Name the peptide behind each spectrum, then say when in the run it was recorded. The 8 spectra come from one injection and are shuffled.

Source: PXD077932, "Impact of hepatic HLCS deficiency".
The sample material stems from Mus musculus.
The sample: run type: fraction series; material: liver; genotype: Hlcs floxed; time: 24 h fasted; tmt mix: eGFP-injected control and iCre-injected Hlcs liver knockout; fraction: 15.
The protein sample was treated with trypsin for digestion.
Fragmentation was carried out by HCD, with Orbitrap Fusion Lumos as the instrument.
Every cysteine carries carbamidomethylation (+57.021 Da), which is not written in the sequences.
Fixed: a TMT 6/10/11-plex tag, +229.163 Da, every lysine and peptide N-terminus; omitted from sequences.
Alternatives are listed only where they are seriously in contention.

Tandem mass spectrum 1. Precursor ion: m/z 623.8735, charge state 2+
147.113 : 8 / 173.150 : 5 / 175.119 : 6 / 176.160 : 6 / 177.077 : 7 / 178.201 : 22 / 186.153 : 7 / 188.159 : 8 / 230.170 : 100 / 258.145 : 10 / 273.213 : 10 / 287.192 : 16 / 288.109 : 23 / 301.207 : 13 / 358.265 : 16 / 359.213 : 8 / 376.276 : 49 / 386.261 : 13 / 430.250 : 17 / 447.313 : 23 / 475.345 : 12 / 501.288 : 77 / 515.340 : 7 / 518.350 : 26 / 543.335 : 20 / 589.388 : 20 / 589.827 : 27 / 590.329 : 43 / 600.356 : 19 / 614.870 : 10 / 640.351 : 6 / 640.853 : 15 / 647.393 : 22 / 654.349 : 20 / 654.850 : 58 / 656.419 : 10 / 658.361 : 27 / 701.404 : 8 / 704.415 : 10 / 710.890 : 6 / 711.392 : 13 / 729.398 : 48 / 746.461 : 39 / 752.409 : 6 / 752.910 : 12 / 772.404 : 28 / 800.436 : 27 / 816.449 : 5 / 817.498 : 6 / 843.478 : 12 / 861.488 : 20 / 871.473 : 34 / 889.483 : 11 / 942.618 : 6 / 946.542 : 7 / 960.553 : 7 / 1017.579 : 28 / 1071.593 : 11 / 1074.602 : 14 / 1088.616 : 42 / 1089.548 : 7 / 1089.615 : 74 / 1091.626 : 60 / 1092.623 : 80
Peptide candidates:
1) GVDVEAAK, 99%
Labelled peaks: whole tag = 230.17; b1 = 287.19; a2 = 358.27; y1 = 376.28; b2 = 386.26; y2 = 447.31; b3 = 501.29; y3 = 518.35; b4 = 600.36; precursor-H2O^2 = 614.87; y4 = 647.39; a5 = 701.40; b5-H2O = 711.39; b5 = 729.40; y5 = 746.46; b6 = 800.44; y6-H2O = 843.48; y6 = 861.49; b7 = 871.47; y7 = 960.55
Probable second peptide in the scan: AEIDNVK [z=2] - b2 = 430.25; y2 = 475.35; b3 = 543.34; y3 = 589.39; b4 = 658.36; y4 = 704.42; b5 = 772.40; y5 = 817.50; y6 = 946.54
Recorded at 38.5 min

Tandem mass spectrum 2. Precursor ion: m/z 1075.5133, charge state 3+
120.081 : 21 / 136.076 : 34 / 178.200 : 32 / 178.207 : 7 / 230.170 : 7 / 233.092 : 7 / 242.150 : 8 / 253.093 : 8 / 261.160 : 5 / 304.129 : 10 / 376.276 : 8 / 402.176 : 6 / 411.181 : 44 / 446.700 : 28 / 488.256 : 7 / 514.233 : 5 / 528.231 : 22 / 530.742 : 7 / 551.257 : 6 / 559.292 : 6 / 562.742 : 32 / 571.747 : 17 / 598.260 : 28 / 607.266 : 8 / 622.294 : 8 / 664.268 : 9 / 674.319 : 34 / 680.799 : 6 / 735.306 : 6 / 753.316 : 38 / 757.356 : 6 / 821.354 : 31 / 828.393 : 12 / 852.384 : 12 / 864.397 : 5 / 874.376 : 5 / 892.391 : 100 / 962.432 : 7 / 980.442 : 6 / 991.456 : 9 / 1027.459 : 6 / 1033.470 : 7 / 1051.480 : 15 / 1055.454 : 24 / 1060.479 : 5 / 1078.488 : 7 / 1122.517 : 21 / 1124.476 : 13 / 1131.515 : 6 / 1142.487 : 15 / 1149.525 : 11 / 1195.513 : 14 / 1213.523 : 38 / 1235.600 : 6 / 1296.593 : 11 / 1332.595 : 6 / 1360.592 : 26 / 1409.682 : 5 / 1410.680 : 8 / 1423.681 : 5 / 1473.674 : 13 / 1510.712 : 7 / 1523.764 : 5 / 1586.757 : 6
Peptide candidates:
1) EEADM(ox)AYSAFLLQSSTIAAQVHDGPQEA, 99%
Labelled peaks: F immonium = 120.08; Y immonium = 136.08; whole tag = 230.17; internal LQ = 242.15; internal HD = 253.09; internal FL = 261.16; b2 = 488.26; b3 = 559.29; b4 = 674.32; y7-H2O = 735.31; y7 = 753.32; b5-CH4SO = 757.36; b5 = 821.35; b6-CH4SO = 828.39; y8 = 852.38; a6 = 864.40; b6-H2O = 874.38; b6 = 892.39; y9-H2O = 962.43; y9 = 980.44; b7-CH4SO = 991.46; a7 = 1027.46; y10-H2O = 1033.47; y10 = 1051.48; b7 = 1055.45; b8-CH4SO = 1078.49; y11 = 1122.52; b8-H2O = 1124.48; b8 = 1142.49; b9-CH4SO = 1149.53; b9-H2O = 1195.51; b9 = 1213.52; y12 = 1235.60; b10-CH4SO = 1296.59; a10 = 1332.60; b10 = 1360.59; b11-CH4SO = 1409.68; b11-CH4SO M+1 = 1410.68; y14 = 1423.68; b11 = 1473.67; y15 = 1510.71; b12 = 1586.76
Recorded at 72.1 min

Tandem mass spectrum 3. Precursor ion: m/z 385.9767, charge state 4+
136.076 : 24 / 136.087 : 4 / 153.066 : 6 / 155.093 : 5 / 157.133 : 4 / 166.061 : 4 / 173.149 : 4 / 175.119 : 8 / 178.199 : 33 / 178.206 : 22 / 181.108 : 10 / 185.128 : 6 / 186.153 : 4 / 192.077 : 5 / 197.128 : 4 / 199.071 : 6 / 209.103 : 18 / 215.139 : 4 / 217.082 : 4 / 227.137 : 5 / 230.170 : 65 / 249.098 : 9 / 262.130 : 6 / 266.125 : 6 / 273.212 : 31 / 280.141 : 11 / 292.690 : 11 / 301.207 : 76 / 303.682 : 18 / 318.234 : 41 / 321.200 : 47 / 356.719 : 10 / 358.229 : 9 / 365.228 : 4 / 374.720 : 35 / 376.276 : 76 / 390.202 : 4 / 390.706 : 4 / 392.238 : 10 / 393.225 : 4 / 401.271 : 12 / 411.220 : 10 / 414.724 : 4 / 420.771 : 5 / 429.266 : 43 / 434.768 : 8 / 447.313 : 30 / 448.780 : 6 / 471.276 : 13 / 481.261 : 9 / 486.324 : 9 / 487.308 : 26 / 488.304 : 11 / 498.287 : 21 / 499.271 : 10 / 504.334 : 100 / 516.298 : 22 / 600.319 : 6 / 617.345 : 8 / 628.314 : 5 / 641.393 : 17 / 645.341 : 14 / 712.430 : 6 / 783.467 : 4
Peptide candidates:
1) AQSELAAHQK, 99%
Labelled peaks: internal LA-CO = 157.13; internal AH-CO = 181.11; internal LA = 185.13; internal SE-H2O = 199.07; internal AH = 209.10; internal SE = 217.08; whole tag = 230.17; internal HQ = 266.13; a1 = 273.21; internal AAH = 280.14; b1 = 301.21; y3^2 = 321.20; y4^2 = 356.72; y1 = 376.28; y5^2 = 392.24; internal LAAH = 393.23; a2 = 401.27; b2 = 429.27; y6^2 = 448.78; y2-H2O = 486.32; y2-NH3 = 487.31; a3 = 488.30; b3-H2O = 498.29; b3-NH3 = 499.27; y2 = 504.33; b3 = 516.30; a4 = 617.35; b4-NH3 = 628.31; y3 = 641.39; b4 = 645.34; y4 = 712.43; y5 = 783.47
Recorded at 26.8 min

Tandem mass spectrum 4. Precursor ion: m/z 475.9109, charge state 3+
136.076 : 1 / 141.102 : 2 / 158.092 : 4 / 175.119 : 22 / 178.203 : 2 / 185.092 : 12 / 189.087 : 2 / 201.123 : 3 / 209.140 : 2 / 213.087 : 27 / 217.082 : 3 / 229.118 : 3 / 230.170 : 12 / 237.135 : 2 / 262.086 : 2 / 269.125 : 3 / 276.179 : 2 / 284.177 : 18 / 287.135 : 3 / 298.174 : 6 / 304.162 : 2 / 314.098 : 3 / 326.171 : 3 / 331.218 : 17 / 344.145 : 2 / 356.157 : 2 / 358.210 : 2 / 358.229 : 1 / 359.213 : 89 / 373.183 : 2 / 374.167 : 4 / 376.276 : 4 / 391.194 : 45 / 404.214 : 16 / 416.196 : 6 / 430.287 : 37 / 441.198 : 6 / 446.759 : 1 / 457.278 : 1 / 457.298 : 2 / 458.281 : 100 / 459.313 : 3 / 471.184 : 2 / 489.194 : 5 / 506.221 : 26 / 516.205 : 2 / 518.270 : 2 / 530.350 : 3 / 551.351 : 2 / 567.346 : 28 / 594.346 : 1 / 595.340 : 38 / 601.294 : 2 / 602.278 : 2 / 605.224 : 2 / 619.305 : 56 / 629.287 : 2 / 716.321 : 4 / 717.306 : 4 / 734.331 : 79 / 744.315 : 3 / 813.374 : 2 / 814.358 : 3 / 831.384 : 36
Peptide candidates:
1) EVHPDIDSER, 99%
Labelled peaks: y1-NH3 = 158.09; y1 = 175.12; internal PD-CO = 185.09; internal SE-CO = 189.09; internal DI-CO = 201.12; internal VH-CO = 209.14; internal PD = 213.09; internal SE = 217.08; internal DI = 229.12; whole tag = 230.17; internal VH = 237.14; y2-NH3 = 287.14; b3^2 = 298.17; y2 = 304.16; internal PDI = 326.17; a1 = 331.22; internal DID = 344.15; b1 = 359.21; y3-H2O = 373.18; y3-NH3 = 374.17; y3 = 391.19; b5^2 = 404.21; y7^2 = 416.20; a2 = 430.29; internal PDID = 441.20; b2 = 458.28; y4-NH3 = 489.19; y4 = 506.22; b7^2 = 518.27; a3 = 567.35; b3 = 595.34; y5-H2O = 601.29; y5-NH3 = 602.28; y5 = 619.31; y6-H2O = 716.32; y6-NH3 = 717.31; y6 = 734.33; y7-H2O = 813.37; y7-NH3 = 814.36; y7 = 831.38
Recorded at 28.2 min

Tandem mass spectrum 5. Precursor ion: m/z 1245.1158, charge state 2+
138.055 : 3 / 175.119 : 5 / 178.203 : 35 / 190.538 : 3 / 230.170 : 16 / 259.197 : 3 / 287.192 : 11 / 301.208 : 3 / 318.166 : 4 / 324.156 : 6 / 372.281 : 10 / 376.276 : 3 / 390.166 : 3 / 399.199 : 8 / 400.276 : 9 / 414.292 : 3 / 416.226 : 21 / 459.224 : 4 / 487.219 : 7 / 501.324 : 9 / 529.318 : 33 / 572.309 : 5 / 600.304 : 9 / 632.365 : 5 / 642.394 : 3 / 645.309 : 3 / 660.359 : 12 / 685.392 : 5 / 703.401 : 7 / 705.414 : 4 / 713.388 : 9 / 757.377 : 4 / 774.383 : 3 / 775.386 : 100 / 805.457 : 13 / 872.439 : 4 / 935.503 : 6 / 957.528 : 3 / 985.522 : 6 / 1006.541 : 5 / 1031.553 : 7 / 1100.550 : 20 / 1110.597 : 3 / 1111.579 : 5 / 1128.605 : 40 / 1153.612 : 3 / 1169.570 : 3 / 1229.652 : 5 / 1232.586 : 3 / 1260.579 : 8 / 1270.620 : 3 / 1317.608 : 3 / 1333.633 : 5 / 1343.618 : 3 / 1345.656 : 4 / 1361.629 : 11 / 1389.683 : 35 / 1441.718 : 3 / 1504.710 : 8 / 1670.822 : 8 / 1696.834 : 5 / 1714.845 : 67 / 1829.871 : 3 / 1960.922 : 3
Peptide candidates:
1) GLEMDPIDCTPPEYILPGSR, 99%
Labelled peaks: y1 = 175.12; whole tag = 230.17; a1 = 259.20; b1 = 287.19; internal PPE = 324.16; a2 = 372.28; internal PEY = 390.17; y4-NH3 = 399.20; b2 = 400.28; y4 = 416.23; internal PPEY = 487.22; a3 = 501.32; b3 = 529.32; internal PPEYI = 600.30; a4 = 632.37; y6 = 642.39; b4 = 660.36; internal PPEYIL = 713.39; b5-H2O = 757.38; b5 = 775.39; y7 = 805.46; b6 = 872.44; a7 = 957.53; b7 = 985.52; y9 = 1031.55; b8 = 1100.55; y10-H2O = 1110.60; y10-NH3 = 1111.58; y10 = 1128.61; y11 = 1229.65; a9 = 1232.59; b9 = 1260.58; a10 = 1333.63; b10-H2O = 1343.62; b10 = 1361.63; y12 = 1389.68; y13 = 1504.71; y15-H2O = 1696.83; y15 = 1714.85; y16 = 1829.87; b15 = 1960.92
Recorded at 67.9 min

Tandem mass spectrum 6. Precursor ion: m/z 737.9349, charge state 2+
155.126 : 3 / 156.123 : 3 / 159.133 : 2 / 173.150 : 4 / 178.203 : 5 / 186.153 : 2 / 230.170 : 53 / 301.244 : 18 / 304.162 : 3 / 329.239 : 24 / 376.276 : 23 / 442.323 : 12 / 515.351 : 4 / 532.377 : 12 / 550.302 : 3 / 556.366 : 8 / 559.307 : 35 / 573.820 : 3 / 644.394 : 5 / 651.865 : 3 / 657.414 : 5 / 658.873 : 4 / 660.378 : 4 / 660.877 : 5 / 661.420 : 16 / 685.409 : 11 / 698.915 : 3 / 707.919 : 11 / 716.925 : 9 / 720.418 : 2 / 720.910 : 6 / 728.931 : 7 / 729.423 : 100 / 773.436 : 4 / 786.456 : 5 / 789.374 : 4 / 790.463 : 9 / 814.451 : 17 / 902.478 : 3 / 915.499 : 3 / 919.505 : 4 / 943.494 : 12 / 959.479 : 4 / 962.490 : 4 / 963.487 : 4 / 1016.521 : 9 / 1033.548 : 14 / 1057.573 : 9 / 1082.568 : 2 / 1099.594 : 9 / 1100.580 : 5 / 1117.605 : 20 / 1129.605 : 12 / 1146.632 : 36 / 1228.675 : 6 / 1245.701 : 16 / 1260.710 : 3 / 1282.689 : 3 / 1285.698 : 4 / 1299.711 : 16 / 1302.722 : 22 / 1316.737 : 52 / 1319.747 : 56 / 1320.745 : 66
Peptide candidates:
1) VLNEEERK, 99%
Labelled peaks: whole tag = 230.17; a1 = 301.24; b1 = 329.24; y1 = 376.28; b2 = 442.32; y2-NH3 = 515.35; y2 = 532.38; b7^2 = 550.30; b3 = 556.37; y7^2 = 573.82; y3-NH3 = 644.39; a4 = 657.41; y3 = 661.42; b4 = 685.41; precursor-H2O^2 = 728.93; precursor-NH3^2 = 729.42; y4-NH3 = 773.44; a5 = 786.46; y4 = 790.46; b5 = 814.45; y5-NH3 = 902.48; a6 = 915.50; y5 = 919.51; b6 = 943.49; y6-NH3 = 1016.52; y6 = 1033.55; b7-NH3 = 1082.57; b7 = 1099.59; y7-NH3 = 1129.61; y7 = 1146.63
Recorded at 32.9 min

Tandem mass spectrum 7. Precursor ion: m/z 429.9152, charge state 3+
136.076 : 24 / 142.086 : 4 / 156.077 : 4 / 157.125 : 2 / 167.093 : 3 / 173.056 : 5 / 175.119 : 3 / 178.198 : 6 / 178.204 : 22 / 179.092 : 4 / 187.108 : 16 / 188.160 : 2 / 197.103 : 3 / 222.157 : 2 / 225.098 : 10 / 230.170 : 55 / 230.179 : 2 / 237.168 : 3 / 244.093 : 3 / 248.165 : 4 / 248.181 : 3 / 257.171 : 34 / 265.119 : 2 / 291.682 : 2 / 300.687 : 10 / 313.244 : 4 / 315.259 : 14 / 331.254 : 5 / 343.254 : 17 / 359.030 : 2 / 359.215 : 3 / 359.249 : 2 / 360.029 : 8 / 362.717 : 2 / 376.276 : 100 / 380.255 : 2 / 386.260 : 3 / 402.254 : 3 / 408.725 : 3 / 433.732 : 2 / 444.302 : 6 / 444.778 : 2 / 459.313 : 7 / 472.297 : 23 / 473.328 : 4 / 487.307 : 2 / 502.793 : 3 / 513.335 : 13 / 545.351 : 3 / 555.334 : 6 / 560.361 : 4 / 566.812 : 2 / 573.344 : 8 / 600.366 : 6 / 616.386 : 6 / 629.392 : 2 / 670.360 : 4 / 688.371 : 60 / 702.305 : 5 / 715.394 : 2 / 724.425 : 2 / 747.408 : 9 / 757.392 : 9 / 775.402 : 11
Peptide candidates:
1) IETDSHK, 99%
Labelled peaks: internal SH-CO = 197.10; internal SH = 225.10; whole tag = 230.17; y2^2 = 257.17; y3-H2O^2 = 291.68; y3^2 = 300.69; a1 = 315.26; b1 = 343.25; y1-NH3 = 359.25; y1 = 376.28; y5^2 = 408.73; a2 = 444.30; b2 = 472.30; y2 = 513.34; a3 = 545.35; b3-H2O = 555.33; b3 = 573.34; y3 = 600.37; b4-H2O = 670.36; b4 = 688.37; y4 = 715.39; a5 = 747.41; b5-H2O = 757.39; b5 = 775.40
Recorded at 25.9 min

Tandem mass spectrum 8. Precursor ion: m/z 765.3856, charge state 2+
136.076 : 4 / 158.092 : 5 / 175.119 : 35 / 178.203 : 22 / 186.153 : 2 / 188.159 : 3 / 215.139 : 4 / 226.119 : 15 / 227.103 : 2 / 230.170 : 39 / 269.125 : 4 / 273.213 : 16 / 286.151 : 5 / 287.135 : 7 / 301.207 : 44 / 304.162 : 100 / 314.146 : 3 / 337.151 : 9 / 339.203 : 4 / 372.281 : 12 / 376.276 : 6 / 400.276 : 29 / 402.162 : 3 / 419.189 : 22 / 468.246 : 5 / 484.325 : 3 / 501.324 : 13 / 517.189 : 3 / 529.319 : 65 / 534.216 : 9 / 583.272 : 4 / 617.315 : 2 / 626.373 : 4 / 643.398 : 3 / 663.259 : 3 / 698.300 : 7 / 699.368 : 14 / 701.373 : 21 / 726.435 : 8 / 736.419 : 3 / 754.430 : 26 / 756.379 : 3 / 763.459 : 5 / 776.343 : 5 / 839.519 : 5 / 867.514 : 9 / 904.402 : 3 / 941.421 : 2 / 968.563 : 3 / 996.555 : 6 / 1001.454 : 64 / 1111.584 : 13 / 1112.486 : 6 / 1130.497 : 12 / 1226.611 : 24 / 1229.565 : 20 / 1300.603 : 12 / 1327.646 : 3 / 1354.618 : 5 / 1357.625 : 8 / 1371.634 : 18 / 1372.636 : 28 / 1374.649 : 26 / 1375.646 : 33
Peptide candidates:
1) AVEPQLEDDER, 99%
Labelled peaks: y1-NH3 = 158.09; y1 = 175.12; internal PQ = 226.12; internal EP = 227.10; whole tag = 230.17; a1 = 273.21; y2-H2O = 286.15; y2-NH3 = 287.14; b1 = 301.21; y2 = 304.16; internal PQL = 339.20; a2 = 372.28; b2 = 400.28; y3-NH3 = 402.16; y3 = 419.19; internal EPQL = 468.25; a3 = 501.32; y4-NH3 = 517.19; b3 = 529.32; y4 = 534.22; internal PQLED = 583.27; b4 = 626.37; y5 = 663.26; internal PQLEDD = 698.30; a5 = 726.44; b5-H2O = 736.42; b5 = 754.43; precursor-H2O^2 = 756.38; y6 = 776.34; a6 = 839.52; b6 = 867.51; y7 = 904.40; a7 = 968.56; b7 = 996.56; y8 = 1001.45; b8 = 1111.58; y9-H2O = 1112.49; y9 = 1130.50; b9 = 1226.61; y10 = 1229.57
Recorded at 38.8 min